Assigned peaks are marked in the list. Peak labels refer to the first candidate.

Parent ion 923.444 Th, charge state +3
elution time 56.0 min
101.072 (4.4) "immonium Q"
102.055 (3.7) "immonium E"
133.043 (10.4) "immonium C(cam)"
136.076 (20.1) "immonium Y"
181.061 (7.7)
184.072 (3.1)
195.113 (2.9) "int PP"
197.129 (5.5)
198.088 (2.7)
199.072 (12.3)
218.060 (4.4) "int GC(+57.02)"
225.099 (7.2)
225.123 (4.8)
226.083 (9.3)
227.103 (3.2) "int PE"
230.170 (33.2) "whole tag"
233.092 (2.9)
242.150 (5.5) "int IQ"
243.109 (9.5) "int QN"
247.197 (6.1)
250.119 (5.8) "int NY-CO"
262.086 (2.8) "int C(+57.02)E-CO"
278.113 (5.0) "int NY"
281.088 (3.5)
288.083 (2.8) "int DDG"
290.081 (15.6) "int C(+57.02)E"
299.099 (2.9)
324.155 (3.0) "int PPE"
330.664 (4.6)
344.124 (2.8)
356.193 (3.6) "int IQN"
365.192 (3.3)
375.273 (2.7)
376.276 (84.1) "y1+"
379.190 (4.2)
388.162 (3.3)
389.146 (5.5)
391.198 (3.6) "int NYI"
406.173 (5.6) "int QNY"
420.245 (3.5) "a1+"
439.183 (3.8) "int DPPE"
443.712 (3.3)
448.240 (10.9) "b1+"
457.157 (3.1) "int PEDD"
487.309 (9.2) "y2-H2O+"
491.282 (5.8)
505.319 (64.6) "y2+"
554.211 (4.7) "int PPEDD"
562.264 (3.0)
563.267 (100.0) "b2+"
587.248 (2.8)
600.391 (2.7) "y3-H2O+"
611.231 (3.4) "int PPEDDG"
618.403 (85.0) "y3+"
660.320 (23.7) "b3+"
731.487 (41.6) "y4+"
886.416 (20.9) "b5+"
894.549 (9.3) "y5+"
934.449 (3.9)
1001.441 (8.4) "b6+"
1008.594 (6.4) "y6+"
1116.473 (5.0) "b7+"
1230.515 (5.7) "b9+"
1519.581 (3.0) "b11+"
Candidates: {"(+229.16)-W(+31.99)DPPEDDGGC(+57.02)EIQNYILEK(+229.16)": 0.90}
Modifications: a TMT 6/10/11-plex tag on the N-terminus, dioxidation on W1, carbamidomethylation on C10 and a TMT 6/10/11-plex tag on K19
Theoretical neutral mass: 2767.3053 Da
Share of listed intensity explained: 85%
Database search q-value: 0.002
Protein: Titin (Ttn, A2ASS6)
Protein's organism: Mus musculus
Precursor neutral mass: 2767.310 Da
Order not shown by the fragments: P4-E5, C10-E11, I12-Q13

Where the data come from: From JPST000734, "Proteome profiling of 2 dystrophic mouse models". In terms of species, the sample is from Mus musculus. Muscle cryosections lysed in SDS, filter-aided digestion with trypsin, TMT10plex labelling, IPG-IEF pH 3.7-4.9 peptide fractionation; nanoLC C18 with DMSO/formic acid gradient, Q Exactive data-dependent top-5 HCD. Sample details: strain: C57BL/6 background; material: tibialis anterior muscle; health: mixed: healthy and Duchenne muscular dystrophy models; time: 80 weeks of age; multiplexed genotypes: wild type, mdx, mdx52 (3 mice each); fraction: IEF fraction 02. enzyme=trypsin. Fragment spectra were generated by HCD and measured on Q Exactive.